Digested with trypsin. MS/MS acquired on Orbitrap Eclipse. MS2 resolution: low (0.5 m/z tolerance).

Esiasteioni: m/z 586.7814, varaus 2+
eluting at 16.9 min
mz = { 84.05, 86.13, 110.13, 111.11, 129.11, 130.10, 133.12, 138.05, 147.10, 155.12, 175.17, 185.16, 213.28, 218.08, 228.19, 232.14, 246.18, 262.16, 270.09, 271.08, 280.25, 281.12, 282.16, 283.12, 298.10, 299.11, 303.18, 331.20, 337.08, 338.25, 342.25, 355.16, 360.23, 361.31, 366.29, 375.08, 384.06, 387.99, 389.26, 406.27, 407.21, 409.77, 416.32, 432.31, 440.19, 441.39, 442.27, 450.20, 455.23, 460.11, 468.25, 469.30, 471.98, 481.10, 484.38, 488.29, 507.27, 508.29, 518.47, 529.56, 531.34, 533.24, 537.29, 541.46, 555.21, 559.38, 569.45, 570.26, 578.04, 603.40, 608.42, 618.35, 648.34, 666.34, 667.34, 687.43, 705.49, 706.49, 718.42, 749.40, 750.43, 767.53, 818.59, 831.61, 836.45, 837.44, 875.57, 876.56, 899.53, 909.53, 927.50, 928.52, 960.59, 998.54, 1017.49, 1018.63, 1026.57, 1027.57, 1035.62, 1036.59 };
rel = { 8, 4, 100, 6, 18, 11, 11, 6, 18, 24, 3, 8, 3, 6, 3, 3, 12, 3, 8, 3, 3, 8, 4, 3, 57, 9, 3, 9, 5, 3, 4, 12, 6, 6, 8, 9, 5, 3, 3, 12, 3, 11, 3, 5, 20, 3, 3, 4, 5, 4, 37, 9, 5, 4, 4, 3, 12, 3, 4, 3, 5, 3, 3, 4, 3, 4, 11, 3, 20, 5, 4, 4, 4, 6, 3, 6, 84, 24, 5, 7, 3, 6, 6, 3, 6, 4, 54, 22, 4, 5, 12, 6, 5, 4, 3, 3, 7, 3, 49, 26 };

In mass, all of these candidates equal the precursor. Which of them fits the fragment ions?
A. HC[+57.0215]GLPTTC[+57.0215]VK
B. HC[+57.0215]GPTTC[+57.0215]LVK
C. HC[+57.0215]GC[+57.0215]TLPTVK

A.

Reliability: almost certain
Peak annotations: 705.49 (y6), 298.10 (b2), 875.57 (y8), 1035.62 (y9), 468.25 (b4), 1036.59 (y9 iso1), 706.49 (y6 iso1), 876.56 (y8 iso1), 578.04 (precursor-H2O(2+)), 440.19 (a4), 129.11 (y1-H2O), 147.10 (y1), 246.18 (y2), 406.27 (y3), 355.16 (b3), 507.27 (y4), 927.50 (b8), 409.77 (y7(2+)), 469.30 (b4 iso1), 270.09 (a2), 749.40 (b7-H2O), 1026.57 (b9), 687.43 (y6-H2O), 767.53 (b7), 928.52 (b8 iso1), 666.34 (b6), 337.08 (b3-H2O), 648.34 (b6-H2O), 998.54 (a9), 450.20 (b4-H2O), 86.13 (L/I immonium), 608.42 (y5), 508.29 (y4 iso1), 1027.57 (b9 iso1), 407.21 (y3 iso1), 750.43 (b7-H2O iso1), 537.29 (a5), 389.26 (y3-NH3), 667.34 (b6 iso1), 1017.49 (y9-H2O), 228.19 (y2-H2O)